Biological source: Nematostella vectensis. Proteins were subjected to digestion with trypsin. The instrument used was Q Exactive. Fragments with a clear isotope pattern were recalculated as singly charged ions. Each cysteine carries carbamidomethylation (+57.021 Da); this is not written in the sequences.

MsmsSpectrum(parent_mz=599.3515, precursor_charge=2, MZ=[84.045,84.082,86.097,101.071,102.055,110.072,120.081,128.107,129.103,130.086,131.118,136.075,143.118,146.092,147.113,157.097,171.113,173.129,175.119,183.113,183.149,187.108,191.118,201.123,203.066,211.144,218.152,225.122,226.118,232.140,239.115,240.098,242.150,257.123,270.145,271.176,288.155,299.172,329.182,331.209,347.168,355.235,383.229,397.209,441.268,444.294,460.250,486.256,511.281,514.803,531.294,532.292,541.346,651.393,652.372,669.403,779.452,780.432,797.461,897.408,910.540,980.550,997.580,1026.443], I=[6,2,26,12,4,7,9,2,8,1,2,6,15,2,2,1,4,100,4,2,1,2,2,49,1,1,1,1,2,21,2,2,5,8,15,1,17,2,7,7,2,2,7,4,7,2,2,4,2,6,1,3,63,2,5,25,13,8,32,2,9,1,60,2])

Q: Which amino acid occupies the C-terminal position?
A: Arginine, R.

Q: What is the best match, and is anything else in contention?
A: TVSLQQPIVGR
Match confidence: 99%

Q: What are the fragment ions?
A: 173.13 a2, 541.35 y5, 997.58 y9, 201.12 b2, 797.46 y7, 86.10 immonium L/I, 669.40 y6, 232.14 y2, 288.16 b3, 270.15 b3-H2O, 101.07 immonium Q, 910.54 y8, 780.43 y7-NH3, 129.10 int VG-CO, 257.12 int QQ, 383.23 b4-H2O, 329.18 int SLQ, 331.21 y3, 84.05 immonium Q-NH3, 242.15 int LQ, 652.37 y6-NH3, 175.12 y1, 226.12 int QP, 187.11 int VS, 183.11 b2-H2O, 444.29 y4, 183.15 int PI-CO, 157.10 int VG, 271.18 y5++, 211.14 int PI, 980.55 y9-NH3

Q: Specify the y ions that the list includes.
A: y1, y2, y3, y4, y5, y6, y7, y8 and y9.

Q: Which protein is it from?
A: F5/8 type C domain-containing protein (NEMVEDRAFT_v1g50970, A7RUB6), residues 109 to 119.